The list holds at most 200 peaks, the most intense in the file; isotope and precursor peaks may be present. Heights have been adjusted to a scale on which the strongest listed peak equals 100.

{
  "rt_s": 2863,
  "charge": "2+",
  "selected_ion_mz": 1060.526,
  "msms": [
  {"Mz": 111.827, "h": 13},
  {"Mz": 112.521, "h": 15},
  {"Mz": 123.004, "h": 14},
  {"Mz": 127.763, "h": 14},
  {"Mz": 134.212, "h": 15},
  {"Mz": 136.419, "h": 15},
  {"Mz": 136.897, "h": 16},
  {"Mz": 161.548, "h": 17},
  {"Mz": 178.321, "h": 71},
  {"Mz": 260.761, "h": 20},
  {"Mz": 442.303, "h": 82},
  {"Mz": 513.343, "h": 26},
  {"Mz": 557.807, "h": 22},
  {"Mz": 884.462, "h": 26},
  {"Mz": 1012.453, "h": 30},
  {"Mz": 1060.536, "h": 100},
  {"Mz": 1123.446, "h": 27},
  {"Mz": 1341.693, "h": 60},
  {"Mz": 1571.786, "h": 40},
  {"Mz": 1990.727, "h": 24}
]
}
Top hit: YGVQTTESEQLDQQAPVVK (tentative)
What each peak is:
y4: 442.303
y5: 513.343
prec^2: 1060.536
y12: 1341.693
y14: 1571.786

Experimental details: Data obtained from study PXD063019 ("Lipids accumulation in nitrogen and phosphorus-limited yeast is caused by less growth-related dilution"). The study's record names Yarrowia lipolytica and Rhodotorula toruloides. Sample details: strain: IFO0880; material: cells; method: label-free data-dependent acquisition, Orbitrap Fusion Lumos. The peptides result from digestion with trypsin. Peptides were fragmented with HCD.